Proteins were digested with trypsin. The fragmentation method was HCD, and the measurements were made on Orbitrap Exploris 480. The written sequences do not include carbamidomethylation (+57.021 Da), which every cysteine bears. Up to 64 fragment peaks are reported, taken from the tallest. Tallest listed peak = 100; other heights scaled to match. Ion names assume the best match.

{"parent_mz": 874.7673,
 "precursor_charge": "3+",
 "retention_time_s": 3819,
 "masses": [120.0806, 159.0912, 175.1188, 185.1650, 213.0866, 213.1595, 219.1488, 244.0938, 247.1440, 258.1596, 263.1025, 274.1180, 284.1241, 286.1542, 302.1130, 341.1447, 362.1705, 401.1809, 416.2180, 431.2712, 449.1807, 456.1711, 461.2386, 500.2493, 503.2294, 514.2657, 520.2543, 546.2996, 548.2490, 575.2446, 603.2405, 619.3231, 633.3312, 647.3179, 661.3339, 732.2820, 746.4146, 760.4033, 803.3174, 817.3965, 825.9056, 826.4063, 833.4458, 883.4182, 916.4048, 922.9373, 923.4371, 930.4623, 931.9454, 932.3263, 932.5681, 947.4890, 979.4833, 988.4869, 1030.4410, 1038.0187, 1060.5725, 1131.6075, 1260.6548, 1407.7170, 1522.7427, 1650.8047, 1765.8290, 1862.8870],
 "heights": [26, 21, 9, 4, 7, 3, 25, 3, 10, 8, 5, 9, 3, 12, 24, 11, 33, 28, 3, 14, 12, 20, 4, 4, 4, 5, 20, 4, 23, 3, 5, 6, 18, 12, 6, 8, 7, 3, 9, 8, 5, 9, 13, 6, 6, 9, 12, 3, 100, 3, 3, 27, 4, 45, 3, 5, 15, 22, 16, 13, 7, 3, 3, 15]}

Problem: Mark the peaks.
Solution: y(1) +R 175.1188, y(3) +QK 431.2712, y(4) +D 546.2996, y(5) +S 633.3312, y(6) +I 746.4146, y(7) +S 833.4458, y(8) +N 947.4890, y(9) +L 1060.5725, y(10) +A 1131.6075, y(11) +E 1260.6548, y(12) +F 1407.7170, y(13) +D 1522.7427, y(14) +Q 1650.8047, y(14)^2+ 825.9056, y(15) +D 1765.8290, y(15)^2+ 883.4182, y(16) +P 1862.8870, y(16)^2+ 931.9454, y(17)^2+ +I 988.4869, y(18)^2+ +V 1038.0187, b(2) +VF 247.1440, b(3) +D 362.1705, b(4) +W 548.2490, b(5) +V 647.3179, b(6) +I 760.4033, y(8)-NH3 930.4623, y(14)-NH3^2+ 817.3965, y(16)-H2O^2+ 922.9373, y(16)-NH3^2+ 923.4371, y(17)-H2O^2+ 979.4833, a(2) 219.1488, a(4) 520.2543, a(5) 619.3231, internal VI-CO 185.1650, internal PD 213.0866, internal VI 213.1595, internal DQ 244.0938, internal WV-CO 258.1596, internal FD 263.1025, internal DW-CO 274.1180, internal WV 286.1542, internal DW 302.1130, internal PDQ 341.1447, internal DWV 401.1809, internal FDW 449.1807, internal PDQD 456.1711, internal FEAL 461.2386, internal DWVI 514.2657, internal PDQDF 603.2405, internal PDQDFE 732.2820, imm. F 120.0806, imm. W 159.0912, y(14)^2+ 13C 826.4063

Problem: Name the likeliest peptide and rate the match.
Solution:
1. VFDWVIPDQDFEALNSISDQKR (99%)

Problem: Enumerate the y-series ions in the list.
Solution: y1, y3, y4, y5, y6, y7, y8, y9, y10, y11, y12, y13, y14, y15, y16, y17 and y18.

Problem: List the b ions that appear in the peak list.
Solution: b2, b3, b4, b5 and b6.

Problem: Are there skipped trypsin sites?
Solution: The missed-cleavage count is 1, with no cut after K21.